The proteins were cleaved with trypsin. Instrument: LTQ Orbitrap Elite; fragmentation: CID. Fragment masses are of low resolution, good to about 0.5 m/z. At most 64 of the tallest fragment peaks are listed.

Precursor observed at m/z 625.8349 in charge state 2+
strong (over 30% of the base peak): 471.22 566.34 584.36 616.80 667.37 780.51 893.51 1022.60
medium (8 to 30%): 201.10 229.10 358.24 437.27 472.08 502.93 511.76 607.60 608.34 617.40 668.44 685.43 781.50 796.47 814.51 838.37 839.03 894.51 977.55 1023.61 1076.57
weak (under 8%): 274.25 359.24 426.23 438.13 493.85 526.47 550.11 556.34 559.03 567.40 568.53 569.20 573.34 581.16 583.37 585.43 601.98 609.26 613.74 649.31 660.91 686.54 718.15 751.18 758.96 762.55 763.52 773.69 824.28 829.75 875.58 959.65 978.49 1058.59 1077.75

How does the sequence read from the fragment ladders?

Precursor (2+) at m/z 625.8349: neutral mass 1249.655 Da.

y ladder, read from the C-terminal end, beginning with water plus a proton (19.018):
y2 274.25: +255.23 = a gap consistent with R + V
y3 437.27: +163.02 = Y
y4 566.34: +129.07 = E
y5 667.37: +101.03 = T
y6 780.51: +113.14 = L/I
y7 893.51: +113.00 = L/I
y8 1022.60: +129.09 = E
From the last y ion up to MH+: 228.06 = a gap consistent with D + L/I, or E + V, or M + P, or N + N

b ions, from the N-terminus, starting at a proton (1.007):
b2 229.10: +228.09 = a gap consistent with D + L/I, or E + V, or M + P, or N + N
b3 358.24: +129.14 = E
b4 471.22: +112.98 = L/I
b5 584.36: +113.14 = L/I
b6 685.43: +101.07 = T
b7 814.51: +129.08 = E
b8 977.55: +163.04 = Y
b9 1076.57: +99.02 = V
From: last b ion; to: whole peptide (MH+ - H2O); difference: 156.08 = R

Reading, N- to C-terminus: [228.09]ELLTEYVR (unresolved stretches are given as masses). Leu and Ile weigh the same, so both are written L.

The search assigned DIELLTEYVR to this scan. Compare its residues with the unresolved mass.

- DI: calculated 228.111, observed 228.09
The peptide's calculated mass is 1249.655 Da.

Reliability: 0.99
Peak labels: 667.37 (y5+) | 780.51 (y6+) | 616.80 (p-H2O++) | 584.36 (b5+) | 471.22 (b4+) | 893.51 (y7+) | 566.34 (y4+) | 1022.60 (y8+) | 437.27 (y3+) | 1076.57 (b9+) | 358.24 (b3+) | 685.43 (b6+) | 781.50 (y6+ M+1) | 668.44 (y5+ M+1) | 201.10 (a2+) | 511.76 (y8++) | 796.47 (b7-H2O+) | 229.10 (b2+) | 502.93 (y8-H2O++) | 894.51 (y7+ M+1) | 1023.61 (y8+ M+1) | 814.51 (b7+) | 472.08 (b4+ M+1) | 977.55 (b8+) | 875.58 (y7-H2O+) | 1058.59 (b9-H2O+) | 274.25 (y2+) | 556.34 (a5+) | 1077.75 (b9+ M+1) | 567.40 (y4+ M+1) | 359.24 (b3+ M+1) | 438.13 (y3+ M+1) | 585.43 (b5+ M+1) | 978.49 (b8+ M+1) | 649.31 (y5-H2O+) | 686.54 (b6+ M+1)